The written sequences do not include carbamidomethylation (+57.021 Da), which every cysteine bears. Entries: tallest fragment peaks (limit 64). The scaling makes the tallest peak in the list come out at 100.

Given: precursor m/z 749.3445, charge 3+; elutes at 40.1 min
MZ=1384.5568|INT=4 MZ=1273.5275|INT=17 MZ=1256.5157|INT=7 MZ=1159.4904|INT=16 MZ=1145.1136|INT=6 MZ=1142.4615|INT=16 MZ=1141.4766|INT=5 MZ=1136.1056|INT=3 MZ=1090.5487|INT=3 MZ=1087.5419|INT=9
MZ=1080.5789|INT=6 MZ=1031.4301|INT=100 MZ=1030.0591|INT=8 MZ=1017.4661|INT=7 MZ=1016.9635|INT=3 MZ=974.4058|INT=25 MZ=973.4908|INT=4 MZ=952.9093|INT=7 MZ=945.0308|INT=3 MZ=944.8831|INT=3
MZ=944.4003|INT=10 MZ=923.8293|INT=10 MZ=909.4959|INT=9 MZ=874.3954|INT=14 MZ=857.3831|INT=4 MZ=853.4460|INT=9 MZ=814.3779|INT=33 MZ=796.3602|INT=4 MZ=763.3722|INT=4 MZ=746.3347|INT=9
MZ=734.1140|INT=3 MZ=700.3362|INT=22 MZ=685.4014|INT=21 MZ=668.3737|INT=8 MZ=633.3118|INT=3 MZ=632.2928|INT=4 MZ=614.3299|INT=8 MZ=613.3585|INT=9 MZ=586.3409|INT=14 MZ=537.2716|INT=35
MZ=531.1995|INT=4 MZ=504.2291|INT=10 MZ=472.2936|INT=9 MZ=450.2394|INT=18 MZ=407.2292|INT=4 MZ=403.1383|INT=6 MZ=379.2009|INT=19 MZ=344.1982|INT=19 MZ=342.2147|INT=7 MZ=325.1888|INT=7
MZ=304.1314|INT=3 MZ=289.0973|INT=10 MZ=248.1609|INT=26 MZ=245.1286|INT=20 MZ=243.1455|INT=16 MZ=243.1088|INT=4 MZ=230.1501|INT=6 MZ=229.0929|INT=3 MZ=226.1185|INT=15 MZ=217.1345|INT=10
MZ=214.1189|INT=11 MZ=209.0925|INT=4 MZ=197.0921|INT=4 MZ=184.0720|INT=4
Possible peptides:
#1 VNKPFVCQNQGCNYSAMTK: near certain
Modifications: only the fixed ones | Chemical formula: C94H148N28O30S3 | Calculated monoisotopic mass: 2245.0078 Da | From protein: Zinc finger protein 292 (ZNF292, O60281) | Position in protein: 1898-1916 | Observed mass: 2245.012 Da
Matched peaks:
MZ=1384.5568|INT=4(y12-NH3) MZ=1273.5275|INT=17(y11) MZ=1256.5157|INT=7(y11-NH3) MZ=1159.4904|INT=16(y10) MZ=1145.1136|INT=6(?) MZ=1142.4615|INT=16(y10-NH3) MZ=1141.4766|INT=5(y10-H2O) MZ=1136.1056|INT=3(?) MZ=1090.5487|INT=3(?) MZ=1087.5419|INT=9(b9)
MZ=1080.5789|INT=6(?) MZ=1031.4301|INT=100(y9) MZ=1030.0591|INT=8(?) MZ=1017.4661|INT=7(y17²⁺+i) MZ=1016.9635|INT=3(y17²⁺) MZ=974.4058|INT=25(y8) MZ=973.4908|INT=4(b8) MZ=952.9093|INT=7(y16²⁺) MZ=945.0308|INT=3(?) MZ=944.8831|INT=3(?)
MZ=944.4003|INT=10(y16-NH3²⁺) MZ=923.8293|INT=10(?) MZ=909.4959|INT=9(?) MZ=874.3954|INT=14(?) MZ=857.3831|INT=4(?) MZ=853.4460|INT=9(?) MZ=814.3779|INT=33(y7) MZ=796.3602|INT=4(y7-H2O) MZ=763.3722|INT=4(?) MZ=746.3347|INT=9(int. PFVCQN)
MZ=734.1140|INT=3(?) MZ=700.3362|INT=22(y6) MZ=685.4014|INT=21(b6) MZ=668.3737|INT=8(b6-NH3) MZ=633.3118|INT=3(?) MZ=632.2928|INT=4(?) MZ=614.3299|INT=8(?) MZ=613.3585|INT=9(?) MZ=586.3409|INT=14(b5) MZ=537.2716|INT=35(y5)
MZ=531.1995|INT=4(int. CQNQ) MZ=504.2291|INT=10(int. PFVC) MZ=472.2936|INT=9(int. KPFV) MZ=450.2394|INT=18(y4) MZ=407.2292|INT=4(?) MZ=403.1383|INT=6(int. CQN) MZ=379.2009|INT=19(y3) MZ=344.1982|INT=19(int. PFV) MZ=342.2147|INT=7(b3) MZ=325.1888|INT=7(b3-NH3)
MZ=304.1314|INT=3(int. AMT) MZ=289.0973|INT=10(int. CQ) MZ=248.1609|INT=26(y2) MZ=245.1286|INT=20(int. PF) MZ=243.1455|INT=16(int. NK) MZ=243.1088|INT=4(int. QN) MZ=230.1501|INT=6(y2-H2O) MZ=229.0929|INT=3(?) MZ=226.1185|INT=15(?) MZ=217.1345|INT=10(int. PF-CO)
MZ=214.1189|INT=11(b2) MZ=209.0925|INT=4(?) MZ=197.0921|INT=4(b2-NH3) MZ=184.0720|INT=4(?)

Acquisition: The sample analysed here came from Homo sapiens. The sample: strain: U2OS; treatment: untreated; time: 0 h; extract: His10-SUMO-2 conjugate purification (denaturing). enzyme=trypsin. Peptides were fragmented with HCD.